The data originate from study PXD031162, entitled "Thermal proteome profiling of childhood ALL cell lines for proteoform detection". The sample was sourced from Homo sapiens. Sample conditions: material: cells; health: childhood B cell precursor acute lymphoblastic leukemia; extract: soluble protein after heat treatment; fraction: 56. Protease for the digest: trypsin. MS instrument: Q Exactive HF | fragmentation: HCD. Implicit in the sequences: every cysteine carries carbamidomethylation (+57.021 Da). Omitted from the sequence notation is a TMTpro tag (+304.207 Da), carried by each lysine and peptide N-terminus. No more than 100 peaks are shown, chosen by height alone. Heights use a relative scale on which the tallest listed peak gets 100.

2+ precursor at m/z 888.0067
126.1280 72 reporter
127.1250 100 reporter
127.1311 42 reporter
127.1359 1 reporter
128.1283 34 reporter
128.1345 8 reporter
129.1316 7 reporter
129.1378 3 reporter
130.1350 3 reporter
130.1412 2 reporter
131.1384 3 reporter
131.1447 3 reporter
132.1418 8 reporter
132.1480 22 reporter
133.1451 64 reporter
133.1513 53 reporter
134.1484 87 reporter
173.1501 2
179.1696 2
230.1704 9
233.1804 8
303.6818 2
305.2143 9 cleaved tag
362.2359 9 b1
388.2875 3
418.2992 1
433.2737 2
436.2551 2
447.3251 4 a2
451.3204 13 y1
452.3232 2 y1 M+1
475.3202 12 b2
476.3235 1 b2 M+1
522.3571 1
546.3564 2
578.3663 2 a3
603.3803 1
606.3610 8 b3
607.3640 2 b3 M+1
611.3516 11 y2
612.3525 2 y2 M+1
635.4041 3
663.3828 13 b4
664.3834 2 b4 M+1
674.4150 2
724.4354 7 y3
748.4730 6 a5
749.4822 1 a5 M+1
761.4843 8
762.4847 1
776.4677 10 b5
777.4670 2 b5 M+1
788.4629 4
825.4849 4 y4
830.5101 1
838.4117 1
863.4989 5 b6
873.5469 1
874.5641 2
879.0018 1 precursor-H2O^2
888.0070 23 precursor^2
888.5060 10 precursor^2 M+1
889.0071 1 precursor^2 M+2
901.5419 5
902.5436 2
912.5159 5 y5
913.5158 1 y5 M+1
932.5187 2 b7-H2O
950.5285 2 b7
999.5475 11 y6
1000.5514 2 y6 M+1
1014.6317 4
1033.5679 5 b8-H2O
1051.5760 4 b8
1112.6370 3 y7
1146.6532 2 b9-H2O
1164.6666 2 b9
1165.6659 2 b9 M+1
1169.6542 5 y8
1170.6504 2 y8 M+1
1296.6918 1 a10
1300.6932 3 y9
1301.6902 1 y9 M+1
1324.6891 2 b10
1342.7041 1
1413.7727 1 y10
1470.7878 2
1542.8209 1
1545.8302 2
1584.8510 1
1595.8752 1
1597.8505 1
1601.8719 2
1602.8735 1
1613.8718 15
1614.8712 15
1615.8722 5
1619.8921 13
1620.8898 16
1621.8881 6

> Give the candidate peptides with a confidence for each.
GLMGISSTLCK, probability 0.99

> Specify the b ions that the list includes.
b1, b2, b3, b4, b5, b6, b7, b8, b9 and b10.

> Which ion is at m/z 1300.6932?
At m/z 1300.6932 the ion is y9, which denotes the last 9 residues (MGISSTLCK), charge 1+.

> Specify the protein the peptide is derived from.
NF-kappa-B inhibitor epsilon (NFKBIE, O00221), residues 448 to 458.